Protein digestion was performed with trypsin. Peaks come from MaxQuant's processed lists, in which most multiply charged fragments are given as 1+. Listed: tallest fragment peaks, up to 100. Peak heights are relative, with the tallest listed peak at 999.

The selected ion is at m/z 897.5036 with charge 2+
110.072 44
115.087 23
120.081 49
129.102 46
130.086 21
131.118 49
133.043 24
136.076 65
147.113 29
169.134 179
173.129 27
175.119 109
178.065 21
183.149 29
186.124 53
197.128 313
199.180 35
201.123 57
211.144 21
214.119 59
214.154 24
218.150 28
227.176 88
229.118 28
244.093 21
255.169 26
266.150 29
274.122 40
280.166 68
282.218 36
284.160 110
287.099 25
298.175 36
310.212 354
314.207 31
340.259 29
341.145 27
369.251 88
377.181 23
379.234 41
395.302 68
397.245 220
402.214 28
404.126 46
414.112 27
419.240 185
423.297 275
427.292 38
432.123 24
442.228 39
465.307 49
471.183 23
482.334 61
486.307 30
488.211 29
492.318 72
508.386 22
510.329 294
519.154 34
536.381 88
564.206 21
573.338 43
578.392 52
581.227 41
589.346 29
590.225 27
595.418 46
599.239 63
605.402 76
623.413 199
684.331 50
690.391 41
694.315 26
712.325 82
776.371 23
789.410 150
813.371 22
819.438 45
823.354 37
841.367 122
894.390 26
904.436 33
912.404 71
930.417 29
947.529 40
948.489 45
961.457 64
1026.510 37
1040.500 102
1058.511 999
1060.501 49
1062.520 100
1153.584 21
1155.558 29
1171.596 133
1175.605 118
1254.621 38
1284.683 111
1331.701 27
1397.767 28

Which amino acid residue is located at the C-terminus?
K (lysine).

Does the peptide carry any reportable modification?
No, nothing to report.

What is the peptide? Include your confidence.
{"LSPVILIPGDGGSQLEAK": "99%"}

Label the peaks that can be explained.
* 129.10 = y1-H2O
* 130.09 = y1-NH3
* 147.11 = y1
* 173.13 = a2
* 201.12 = b2
* 218.15 = y2
* 266.15 = internal SPV-H2O
* 280.17 = b3-H2O
* 284.16 = internal SPV
* 287.10 = internal GDGG
* 298.18 = b3
* 310.21 = internal PVI
* 340.26 = internal ILI
* 369.25 = a4
* 379.23 = b4-H2O
* 397.25 = b4
* 423.30 = internal PVIL
* 442.23 = internal QLEA
* 471.18 = internal PGDGGS
* 482.33 = a5
* 492.32 = b5-H2O
* 510.33 = b5
* 536.38 = internal PVILI
* 595.42 = a6
* 605.40 = b6-H2O
* 623.41 = b6
* 789.41 = y8
* 904.44 = y9
* 961.46 = y10
* 1040.50 = y11-H2O
* 1058.51 = y11
* 1153.58 = y12-H2O
* 1171.60 = y12
* 1284.68 = y13
* 1397.77 = y14

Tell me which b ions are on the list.
b2, b3, b4, b5 and b6.

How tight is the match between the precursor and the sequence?
The m/z should be 897.5040 in theory, so the error is -0.5 ppm.

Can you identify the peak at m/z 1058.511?
mz=1058.511; ion=y11; description=the last 11 residues (PGDGGSQLEAK), charge 1+

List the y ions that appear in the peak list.
y1, y2, y8, y9, y10, y11, y12, y13 and y14.